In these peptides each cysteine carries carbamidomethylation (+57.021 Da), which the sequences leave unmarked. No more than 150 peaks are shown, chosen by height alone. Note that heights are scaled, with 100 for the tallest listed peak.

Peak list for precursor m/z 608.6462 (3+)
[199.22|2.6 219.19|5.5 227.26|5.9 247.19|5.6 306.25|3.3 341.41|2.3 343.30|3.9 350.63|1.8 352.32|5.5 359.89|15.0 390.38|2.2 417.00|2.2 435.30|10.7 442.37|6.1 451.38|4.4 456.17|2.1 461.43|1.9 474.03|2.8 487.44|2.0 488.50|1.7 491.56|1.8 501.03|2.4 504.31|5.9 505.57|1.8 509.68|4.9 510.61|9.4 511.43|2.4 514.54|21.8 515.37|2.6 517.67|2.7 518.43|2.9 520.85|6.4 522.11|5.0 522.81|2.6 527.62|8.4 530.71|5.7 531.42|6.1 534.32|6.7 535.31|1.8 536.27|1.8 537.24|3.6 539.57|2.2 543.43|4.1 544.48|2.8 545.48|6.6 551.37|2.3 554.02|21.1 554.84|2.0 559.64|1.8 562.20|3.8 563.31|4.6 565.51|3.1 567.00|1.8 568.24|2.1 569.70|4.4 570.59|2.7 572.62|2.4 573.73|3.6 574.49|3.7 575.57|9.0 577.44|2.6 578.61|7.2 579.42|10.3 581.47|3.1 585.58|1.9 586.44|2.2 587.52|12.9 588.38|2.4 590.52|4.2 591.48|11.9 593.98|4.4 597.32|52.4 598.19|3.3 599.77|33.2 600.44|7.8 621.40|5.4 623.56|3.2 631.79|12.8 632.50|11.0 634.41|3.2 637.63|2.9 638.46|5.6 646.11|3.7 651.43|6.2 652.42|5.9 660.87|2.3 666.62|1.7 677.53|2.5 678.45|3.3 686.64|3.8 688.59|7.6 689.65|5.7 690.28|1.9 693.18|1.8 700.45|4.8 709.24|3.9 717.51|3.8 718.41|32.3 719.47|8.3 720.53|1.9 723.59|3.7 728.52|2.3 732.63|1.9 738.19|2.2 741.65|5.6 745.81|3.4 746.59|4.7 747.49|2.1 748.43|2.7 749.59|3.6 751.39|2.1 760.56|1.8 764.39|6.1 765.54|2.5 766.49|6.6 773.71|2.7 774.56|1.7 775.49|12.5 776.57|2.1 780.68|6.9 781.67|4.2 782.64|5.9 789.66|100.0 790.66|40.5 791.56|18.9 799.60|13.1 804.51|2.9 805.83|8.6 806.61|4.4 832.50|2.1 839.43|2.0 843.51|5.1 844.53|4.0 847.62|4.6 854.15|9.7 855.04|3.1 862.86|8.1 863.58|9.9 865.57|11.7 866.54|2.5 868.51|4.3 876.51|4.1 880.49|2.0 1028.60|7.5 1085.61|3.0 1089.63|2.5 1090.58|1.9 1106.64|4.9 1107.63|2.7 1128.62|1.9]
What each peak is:
306.25 → y2 +MR
435.30 → y3 +E
534.32 → y4 +V
621.40 → y5 +S
718.41 → y6 +P
359.89 → y6++
587.52 → y10++
799.60 → y13++ +YNF
227.26 → b2 +IL
504.31 → b4 +YN
651.43 → b5 +F
764.39 → b6 +L
1106.64 → b9 +NNN
554.02 → b9++
535.31 → y4 iso1
719.47 → y6 iso1
765.54 → b6 iso1
1107.63 → b9 iso1
Best hit: ILYNFLNNNPSVEMR
P(correct): 0.90
Other contenders: -
Molecular formula: C81H126N22O24S | Precursor error: +7.2 ppm | Backbone bonds with an ion: 9 of 14 | Measured neutral mass: 1822.917 Da | Order taken from the database: Y3-N4, M14-R15

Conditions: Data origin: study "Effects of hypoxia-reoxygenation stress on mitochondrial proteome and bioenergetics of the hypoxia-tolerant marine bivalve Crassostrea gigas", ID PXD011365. Sample source (organism): Magallana gigas. Conditions of this sample: material: gill mitochondria; extract: phosphoprotein-enriched mitochondrial proteins. Proteolysis: trypsin. Low-resolution MS/MS; allow 0.5 m/z on fragment masses.